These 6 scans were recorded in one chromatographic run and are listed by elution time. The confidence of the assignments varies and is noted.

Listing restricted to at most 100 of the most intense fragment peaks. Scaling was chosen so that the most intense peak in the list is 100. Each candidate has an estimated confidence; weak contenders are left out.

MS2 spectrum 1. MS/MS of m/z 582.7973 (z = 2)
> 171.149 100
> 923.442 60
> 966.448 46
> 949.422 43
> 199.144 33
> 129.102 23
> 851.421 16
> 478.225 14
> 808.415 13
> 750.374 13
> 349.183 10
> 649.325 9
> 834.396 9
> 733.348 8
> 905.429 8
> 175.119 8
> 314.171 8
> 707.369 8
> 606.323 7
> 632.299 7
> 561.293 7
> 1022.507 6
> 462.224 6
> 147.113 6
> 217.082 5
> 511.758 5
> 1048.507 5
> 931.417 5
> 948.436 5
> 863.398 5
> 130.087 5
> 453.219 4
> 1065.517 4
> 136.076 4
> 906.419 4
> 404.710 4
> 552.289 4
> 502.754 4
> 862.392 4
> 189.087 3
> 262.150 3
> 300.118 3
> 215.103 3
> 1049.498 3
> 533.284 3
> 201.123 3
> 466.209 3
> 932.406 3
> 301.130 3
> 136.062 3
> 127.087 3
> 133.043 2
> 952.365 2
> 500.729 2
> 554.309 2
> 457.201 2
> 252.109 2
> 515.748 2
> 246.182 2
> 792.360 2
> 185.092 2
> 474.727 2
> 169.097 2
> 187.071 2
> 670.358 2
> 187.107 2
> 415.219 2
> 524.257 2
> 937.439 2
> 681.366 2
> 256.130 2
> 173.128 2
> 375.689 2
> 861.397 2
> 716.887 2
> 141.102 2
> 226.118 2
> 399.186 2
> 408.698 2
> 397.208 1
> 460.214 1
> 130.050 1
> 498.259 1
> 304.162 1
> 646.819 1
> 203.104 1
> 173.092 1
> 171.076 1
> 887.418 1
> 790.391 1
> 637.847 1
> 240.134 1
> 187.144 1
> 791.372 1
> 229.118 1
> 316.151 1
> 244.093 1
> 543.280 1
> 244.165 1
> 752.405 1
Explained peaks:
- y1 +R, 175.119
- y2 +S, 262.150
- y3 +S, 349.183
- y4 +E, 478.225
- y5 +K[Carbamyl], 649.325
- y6 +T, 750.374
- y6(2+), 375.689
- y7 +T, 851.421
- y8 +D, 966.448
- y9 +V, 1065.517
- b2 +VV, 199.144
- b3 +D, 314.171
- b4 +T, 415.219
- y4-H2O, 460.214
- y5-NH3, 632.299
- y6-NH3, 733.348
- y7-NH3, 834.396
- y8-H2O, 948.436
- y8-NH3, 949.422
- y8-H2O(2+), 474.727
- y9-H2O(2+), 524.257
- b4-H2O, 397.208
- b5-H2O, 498.259
- a2, 171.149
- TT-H2O internal, 185.092
- VD-CO internal, 187.107
- DT-CO internal, 189.087
- TT internal, 203.104
- VD internal, 215.103
- DT internal, 217.082
- VDT internal, 316.151
Peptide candidates: {"VVDTTK[Carbamyl]ESSR": 0.90}

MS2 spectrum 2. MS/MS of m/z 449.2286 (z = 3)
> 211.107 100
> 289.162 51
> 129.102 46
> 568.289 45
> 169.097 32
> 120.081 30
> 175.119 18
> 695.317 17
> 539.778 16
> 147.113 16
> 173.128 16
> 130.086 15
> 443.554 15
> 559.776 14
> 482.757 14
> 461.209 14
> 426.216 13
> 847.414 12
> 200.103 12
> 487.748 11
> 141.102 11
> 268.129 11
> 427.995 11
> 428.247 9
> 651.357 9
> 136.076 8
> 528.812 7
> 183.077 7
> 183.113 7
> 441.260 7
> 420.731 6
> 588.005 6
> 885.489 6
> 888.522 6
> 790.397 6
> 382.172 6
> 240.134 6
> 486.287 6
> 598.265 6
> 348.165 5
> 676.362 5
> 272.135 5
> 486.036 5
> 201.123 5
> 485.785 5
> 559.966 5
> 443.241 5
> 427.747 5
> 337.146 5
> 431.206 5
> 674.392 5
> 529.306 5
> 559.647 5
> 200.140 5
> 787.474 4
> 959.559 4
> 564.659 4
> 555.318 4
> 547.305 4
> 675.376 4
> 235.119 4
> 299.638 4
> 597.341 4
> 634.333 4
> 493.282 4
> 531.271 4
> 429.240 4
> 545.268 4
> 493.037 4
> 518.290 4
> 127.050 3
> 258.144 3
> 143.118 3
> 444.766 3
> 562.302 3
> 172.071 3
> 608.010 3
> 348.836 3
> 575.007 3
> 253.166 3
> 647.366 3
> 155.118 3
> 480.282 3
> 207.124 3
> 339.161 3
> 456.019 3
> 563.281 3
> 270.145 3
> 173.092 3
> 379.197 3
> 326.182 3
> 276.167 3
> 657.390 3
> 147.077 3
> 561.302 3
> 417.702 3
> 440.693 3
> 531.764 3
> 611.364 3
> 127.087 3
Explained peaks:
- y1 +R, 175.119
- y2 +N, 289.162
- y4 +GD, 461.209
- y5 +H, 598.265
- y5(2+), 299.638
- y6 +P, 695.317
- y6(2+), 348.165
- y7(2+) +R, 426.216
- y8(2+) +L, 482.757
- y9(2+) +N, 539.778
- y10(2+) +G, 568.289
- y10(3+), 379.197
- b2 +LN[Ammonia-loss], 211.107
- b3 +G, 268.129
- b4 +N, 382.172
- b6 +LR, 651.357
- b6(2+), 326.182
- b8(2+) +PH, 443.241
- y2-NH3, 272.135
- y6-H2O(2+), 339.161
- y7-NH3(2+), 417.702
- y9-NH3(2+), 531.271
- y10-NH3(2+), 559.776
- b6-NH3, 634.333
- a2, 183.113
- a3, 240.134
- precursor-NH3(3+), 443.554
- GN internal, 172.071
- PH-CO internal, 207.124
- PH internal, 235.119
- GNLR internal, 441.260
Peptide candidates: {"LN[Ammonia-loss]GNLRPHGDNR": 0.75}

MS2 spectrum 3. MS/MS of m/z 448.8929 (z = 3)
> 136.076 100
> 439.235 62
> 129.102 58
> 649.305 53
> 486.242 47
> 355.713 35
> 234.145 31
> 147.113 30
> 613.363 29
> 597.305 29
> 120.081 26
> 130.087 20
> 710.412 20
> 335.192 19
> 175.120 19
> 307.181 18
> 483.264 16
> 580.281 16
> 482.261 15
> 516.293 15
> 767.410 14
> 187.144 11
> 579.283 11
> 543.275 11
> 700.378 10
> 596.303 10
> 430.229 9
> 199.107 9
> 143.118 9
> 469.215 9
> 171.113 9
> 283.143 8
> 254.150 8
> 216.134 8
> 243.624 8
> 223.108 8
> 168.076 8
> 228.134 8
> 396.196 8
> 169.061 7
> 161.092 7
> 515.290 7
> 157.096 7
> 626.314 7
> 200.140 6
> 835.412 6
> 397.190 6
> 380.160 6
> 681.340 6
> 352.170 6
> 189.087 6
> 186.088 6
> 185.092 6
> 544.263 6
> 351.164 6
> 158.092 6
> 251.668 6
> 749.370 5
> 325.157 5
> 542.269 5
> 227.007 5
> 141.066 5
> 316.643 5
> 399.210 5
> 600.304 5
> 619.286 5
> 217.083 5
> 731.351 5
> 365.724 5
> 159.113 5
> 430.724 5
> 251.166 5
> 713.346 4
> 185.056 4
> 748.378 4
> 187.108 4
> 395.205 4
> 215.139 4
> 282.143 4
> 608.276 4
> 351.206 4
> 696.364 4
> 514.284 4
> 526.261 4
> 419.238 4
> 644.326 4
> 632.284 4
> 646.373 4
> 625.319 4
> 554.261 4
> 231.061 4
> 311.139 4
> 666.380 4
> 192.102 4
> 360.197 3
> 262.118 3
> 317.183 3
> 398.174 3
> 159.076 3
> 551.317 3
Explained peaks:
- y1 +R, 175.120
- y3 +GQ, 360.197
- y5 +GS[Dehydrated], 486.242
- y5(2+), 243.624
- y6 +Y, 649.305
- y6(2+), 325.157
- y7 +V, 748.378
- y8 +S, 835.412
- b2 +AK, 200.140
- b5 +FYS, 597.305
- b6 +V, 696.364
- b7(2+) +Y, 430.229
- y1-NH3, 158.092
- y5-NH3, 469.215
- y6-NH3, 632.284
- y6-NH3(2+), 316.643
- y7-NH3, 731.351
- b5-H2O, 579.283
- b5-NH3, 580.281
- FYS-H2O internal, 380.160
- FYS internal, 398.174
- KFY internal, 439.235
- imm. F, 120.081
- imm. Y, 136.076
Peptide candidates: {"AKFYSVYGS[Dehydrated]GQR": 0.85}

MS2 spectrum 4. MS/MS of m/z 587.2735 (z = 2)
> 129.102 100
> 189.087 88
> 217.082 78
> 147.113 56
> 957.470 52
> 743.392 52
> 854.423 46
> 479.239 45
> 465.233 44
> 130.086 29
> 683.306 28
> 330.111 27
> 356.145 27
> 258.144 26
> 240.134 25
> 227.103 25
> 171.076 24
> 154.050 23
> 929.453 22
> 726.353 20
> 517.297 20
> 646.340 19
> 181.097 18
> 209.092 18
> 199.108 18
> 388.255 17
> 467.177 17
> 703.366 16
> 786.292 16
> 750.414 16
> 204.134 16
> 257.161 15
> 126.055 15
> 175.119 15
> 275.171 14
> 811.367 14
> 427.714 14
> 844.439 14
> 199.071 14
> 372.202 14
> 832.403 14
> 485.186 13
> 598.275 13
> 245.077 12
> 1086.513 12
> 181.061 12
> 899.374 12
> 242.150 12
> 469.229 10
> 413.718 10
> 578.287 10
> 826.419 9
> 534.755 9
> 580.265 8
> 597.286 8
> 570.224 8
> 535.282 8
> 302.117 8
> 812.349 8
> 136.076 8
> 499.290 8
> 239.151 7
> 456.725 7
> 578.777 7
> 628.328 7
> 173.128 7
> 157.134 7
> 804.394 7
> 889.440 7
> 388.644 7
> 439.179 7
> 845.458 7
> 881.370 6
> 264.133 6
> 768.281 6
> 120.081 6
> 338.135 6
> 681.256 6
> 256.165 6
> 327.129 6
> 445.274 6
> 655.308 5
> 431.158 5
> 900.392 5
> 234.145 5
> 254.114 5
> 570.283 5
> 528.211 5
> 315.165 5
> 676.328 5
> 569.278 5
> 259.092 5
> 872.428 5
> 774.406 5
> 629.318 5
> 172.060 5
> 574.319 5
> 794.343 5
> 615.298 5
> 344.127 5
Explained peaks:
- y1 +K, 147.113
- y2 +Q, 275.171
- y3 +L, 388.255
- y4 +E, 517.297
- y5 +E, 646.340
- y6 +P, 743.392
- y6(2+), 372.202
- y7(2+) +T[Dehydrated], 413.718
- y8 +M, 957.470
- y8(2+), 479.239
- y9 +E, 1086.513
- b2 +SE, 217.082
- b4 +MT[Dehydrated], 431.158
- b5 +P, 528.211
- b7 +EE, 786.292
- b8 +L, 899.374
- y1-H2O, 129.102
- y1-NH3, 130.086
- y2-H2O, 257.161
- y2-NH3, 258.144
- y4-H2O, 499.290
- y5-H2O, 628.328
- y5-NH3, 629.318
- y9-H2O(2+), 534.755
- b2-H2O, 199.071
- b3-H2O, 330.111
- b7-H2O, 768.281
- b8-H2O, 881.370
- a2, 189.087
- T[Dehydrated]P internal, 181.097
- PE-CO internal, 199.108
- PE-H2O internal, 209.092
- PE internal, 227.103
- LQ internal, 242.150
- EE internal, 259.092
- PEE-H2O internal, 338.135
- EMT[Dehydrated] internal, 344.127
- PEE internal, 356.145
- T[Dehydrated]PEE internal, 439.179
- PEEL internal, 469.229
- PEELQ internal, 597.286
Peptide candidates: {"SEMT[Dehydrated]PEELQK": 0.60}

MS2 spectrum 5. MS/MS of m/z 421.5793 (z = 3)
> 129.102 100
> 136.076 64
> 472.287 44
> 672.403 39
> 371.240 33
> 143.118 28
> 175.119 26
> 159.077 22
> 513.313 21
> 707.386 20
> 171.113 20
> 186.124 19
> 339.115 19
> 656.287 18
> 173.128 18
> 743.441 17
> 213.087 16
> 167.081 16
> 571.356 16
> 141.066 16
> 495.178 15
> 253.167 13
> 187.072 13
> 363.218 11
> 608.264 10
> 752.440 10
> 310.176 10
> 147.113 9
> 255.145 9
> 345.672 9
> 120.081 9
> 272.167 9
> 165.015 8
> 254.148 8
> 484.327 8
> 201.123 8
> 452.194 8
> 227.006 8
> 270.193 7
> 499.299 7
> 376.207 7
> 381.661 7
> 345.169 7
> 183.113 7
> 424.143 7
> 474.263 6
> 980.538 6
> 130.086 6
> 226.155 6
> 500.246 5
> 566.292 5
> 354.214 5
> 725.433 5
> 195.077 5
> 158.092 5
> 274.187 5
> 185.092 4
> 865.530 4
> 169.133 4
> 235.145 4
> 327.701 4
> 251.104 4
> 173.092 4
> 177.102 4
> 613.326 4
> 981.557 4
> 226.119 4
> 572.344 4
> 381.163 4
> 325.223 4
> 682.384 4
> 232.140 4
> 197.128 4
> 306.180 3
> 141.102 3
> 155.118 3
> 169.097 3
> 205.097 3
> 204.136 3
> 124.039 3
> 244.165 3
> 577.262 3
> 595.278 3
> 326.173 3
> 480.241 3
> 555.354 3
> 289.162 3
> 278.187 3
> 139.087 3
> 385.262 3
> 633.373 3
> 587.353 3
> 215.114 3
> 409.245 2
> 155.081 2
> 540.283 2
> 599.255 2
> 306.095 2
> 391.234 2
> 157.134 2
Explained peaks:
- y1 +R, 175.119
- y2 +V, 274.187
- y3 +P, 371.240
- y4 +L, 484.327
- y5 +A, 555.354
- y5(2+), 278.187
- y7 +NT[Dehydrated], 752.440
- y8 +L, 865.530
- y9 +D, 980.538
- b2 +GK, 186.124
- y1-NH3, 158.092
- y3-NH3, 354.214
- b2-NH3, 169.097
Peptide candidates: {"GKPDLNT[Dehydrated]ALPVR": 0.35}

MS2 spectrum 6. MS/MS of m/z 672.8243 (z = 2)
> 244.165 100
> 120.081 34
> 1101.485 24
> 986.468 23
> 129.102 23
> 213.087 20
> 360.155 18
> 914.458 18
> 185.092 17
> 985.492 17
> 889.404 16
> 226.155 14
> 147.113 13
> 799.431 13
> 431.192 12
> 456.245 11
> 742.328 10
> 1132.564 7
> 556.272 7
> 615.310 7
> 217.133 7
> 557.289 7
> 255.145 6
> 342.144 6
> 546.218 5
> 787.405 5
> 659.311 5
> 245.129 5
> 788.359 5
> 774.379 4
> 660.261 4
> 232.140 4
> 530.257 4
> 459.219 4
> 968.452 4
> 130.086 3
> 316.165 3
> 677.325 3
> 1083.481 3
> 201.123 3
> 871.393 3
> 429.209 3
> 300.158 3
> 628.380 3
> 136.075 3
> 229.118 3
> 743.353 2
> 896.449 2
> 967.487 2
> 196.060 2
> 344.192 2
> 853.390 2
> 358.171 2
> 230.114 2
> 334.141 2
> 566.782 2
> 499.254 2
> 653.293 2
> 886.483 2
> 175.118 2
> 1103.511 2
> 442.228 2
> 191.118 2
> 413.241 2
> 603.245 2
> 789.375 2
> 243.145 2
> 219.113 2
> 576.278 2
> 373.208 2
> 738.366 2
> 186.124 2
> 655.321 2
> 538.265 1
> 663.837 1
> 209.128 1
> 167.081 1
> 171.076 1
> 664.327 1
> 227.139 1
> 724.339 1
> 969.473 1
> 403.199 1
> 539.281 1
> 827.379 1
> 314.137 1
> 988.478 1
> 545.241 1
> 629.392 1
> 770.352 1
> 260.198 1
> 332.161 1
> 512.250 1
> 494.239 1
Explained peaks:
- y1 +K, 147.113
- y2 +P, 244.165
- y4 +PD, 456.245
- y5 +T, 557.289
- y8 +GGK, 799.431
- y9 +D, 914.458
- y10 +A, 985.492
- y11 +F, 1132.564
- y11(2+), 566.782
- y12(2+) +P, 615.310
- b2 +DP, 213.087
- b3 +F, 360.155
- b4 +A, 431.192
- b5 +D, 546.218
- b6 +G, 603.245
- b7 +G, 660.261
- b8 +K, 788.359
- b9 +T, 889.404
- b11 +PD, 1101.485
- y1-H2O, 129.102
- y1-NH3, 130.086
- y2-H2O, 226.155
- y2-NH3, 227.139
- y5-H2O, 539.281
- y9-H2O, 896.449
- y10-H2O, 967.487
- b3-H2O, 342.144
- b8-H2O, 770.352
- b9-H2O, 871.393
- b10-H2O, 968.452
- b11-H2O, 1083.481
- a2, 185.092
- a3, 332.161
- a4, 403.199
- GK internal, 186.124
- FA-CO internal, 191.118
- PF-CO internal, 217.133
- FA internal, 219.113
- GGK internal, 243.145
- PF internal, 245.129
- TPD internal, 314.137
- PFA internal, 316.165
- FAD internal, 334.141
- GGKT internal, 344.192
- DGGK internal, 358.171
- KTPD internal, 442.228
- imm. F, 120.081
Peptide candidates: {"DPFADGGKTPDPK": 0.99}

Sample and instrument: The analysed material came from Homo sapiens. enzyme=trypsin. Note that the data were acquired on Orbitrap Exploris 480 with HCD fragmentation.